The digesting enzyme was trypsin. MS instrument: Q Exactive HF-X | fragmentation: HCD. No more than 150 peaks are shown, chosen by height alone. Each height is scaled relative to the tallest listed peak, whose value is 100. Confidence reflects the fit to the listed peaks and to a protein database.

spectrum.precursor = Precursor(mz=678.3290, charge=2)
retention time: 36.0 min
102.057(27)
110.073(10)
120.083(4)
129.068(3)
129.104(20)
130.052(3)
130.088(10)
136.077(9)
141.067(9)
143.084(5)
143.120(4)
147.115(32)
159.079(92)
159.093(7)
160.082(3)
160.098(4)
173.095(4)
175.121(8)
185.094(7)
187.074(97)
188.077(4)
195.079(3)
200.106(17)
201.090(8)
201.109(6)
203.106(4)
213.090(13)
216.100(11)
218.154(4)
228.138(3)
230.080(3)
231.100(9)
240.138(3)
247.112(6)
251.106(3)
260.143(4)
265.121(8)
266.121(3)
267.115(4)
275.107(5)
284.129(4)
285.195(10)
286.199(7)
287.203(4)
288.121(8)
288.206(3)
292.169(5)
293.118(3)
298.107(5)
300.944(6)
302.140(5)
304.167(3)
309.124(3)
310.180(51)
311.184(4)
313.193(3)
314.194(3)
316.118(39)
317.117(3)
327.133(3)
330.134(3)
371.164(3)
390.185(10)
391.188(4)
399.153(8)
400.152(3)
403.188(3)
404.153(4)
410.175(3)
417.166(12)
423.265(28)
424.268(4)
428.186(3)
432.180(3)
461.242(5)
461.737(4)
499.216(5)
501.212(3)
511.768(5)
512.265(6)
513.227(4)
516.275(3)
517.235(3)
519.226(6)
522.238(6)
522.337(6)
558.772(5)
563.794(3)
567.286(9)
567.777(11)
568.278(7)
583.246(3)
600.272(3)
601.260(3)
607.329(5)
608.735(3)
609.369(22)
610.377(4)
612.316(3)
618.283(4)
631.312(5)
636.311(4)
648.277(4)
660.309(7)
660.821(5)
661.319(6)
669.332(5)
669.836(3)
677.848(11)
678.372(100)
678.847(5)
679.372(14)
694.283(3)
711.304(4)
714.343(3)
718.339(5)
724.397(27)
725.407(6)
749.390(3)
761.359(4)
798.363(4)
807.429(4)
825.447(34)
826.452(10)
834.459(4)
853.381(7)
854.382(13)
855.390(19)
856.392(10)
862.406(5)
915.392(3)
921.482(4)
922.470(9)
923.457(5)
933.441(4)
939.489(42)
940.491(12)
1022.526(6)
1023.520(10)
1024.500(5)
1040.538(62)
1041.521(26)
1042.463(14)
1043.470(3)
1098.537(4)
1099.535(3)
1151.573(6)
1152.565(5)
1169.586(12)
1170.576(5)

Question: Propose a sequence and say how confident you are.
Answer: DAETNTDSVIYK
ID confidence: high

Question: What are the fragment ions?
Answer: Imm-E = 102.057, y1-H2O = 129.104, y1-NH3 = 130.088, Imm-Y = 136.077, y1 = 147.115, a2 = 159.079, a2 M+1 = 160.082, AE-CO internal = 173.095, b2 = 187.074, b2 M+1 = 188.077, AE internal = 201.090, ET-CO internal = 203.106, ET-H2O internal = 213.090, TN internal = 216.100, ET internal = 231.100, AET-H2O internal = 284.129, a3 = 288.121, y2-H2O = 292.169, b3-H2O = 298.107, AET internal = 302.140, y2 = 310.180, y2 M+1 = 311.184, b3 = 316.118, b4-H2O = 399.153, TDSV internal = 403.188, b4 = 417.166, y3 = 423.265, y3 M+1 = 424.268, TNTD internal = 432.180, y8-H2O^2 = 461.242, y8-NH3^2 = 461.737, y9-H2O^2 = 511.768, y9-NH3^2 = 512.265, y4 = 522.337, y5 = 609.369, y5 M+1 = 610.377, y6 = 724.397, y6 M+1 = 725.407, y7-H2O = 807.429, y7 = 825.447, y7 M+1 = 826.452, y8-H2O = 921.482, y8-NH3 = 922.470, y8 = 939.489, y8 M+1 = 940.491, y9-H2O = 1022.526, y9-NH3 = 1023.520, y9 = 1040.538, y10-H2O = 1151.573, y10 = 1169.586